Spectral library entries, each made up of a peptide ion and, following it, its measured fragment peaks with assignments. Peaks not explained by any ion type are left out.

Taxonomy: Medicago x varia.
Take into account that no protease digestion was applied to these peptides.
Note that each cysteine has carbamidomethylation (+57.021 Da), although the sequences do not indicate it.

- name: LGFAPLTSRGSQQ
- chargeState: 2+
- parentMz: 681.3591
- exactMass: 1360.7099
mz	rel_int	annotation
130.050	4	y1-17
141.102	4	internal AP-28
147.077	7	y1
169.097	5	internal AP
171.113	17	b2
177.102	7	internal GF-28
183.149	23	internal PL-28
205.097	12	internal GF
211.144	9	internal PL
258.108	4	y2-17
276.135	6	internal GFA
312.191	5	internal PLT
318.181	26	b3
487.257	3	y9^2
555.326	5	internal PLTSR
575.292	3	y5
662.322	9	y6
746.345	7	y7-17
763.370	35	y7
859.432	4	y8-17
876.454	23	y8
955.499	5	y9-18
956.481	14	y9-17
973.506	100	y9
1044.543	14	y10
1248.633	10	y12
Estimated probability: 0.99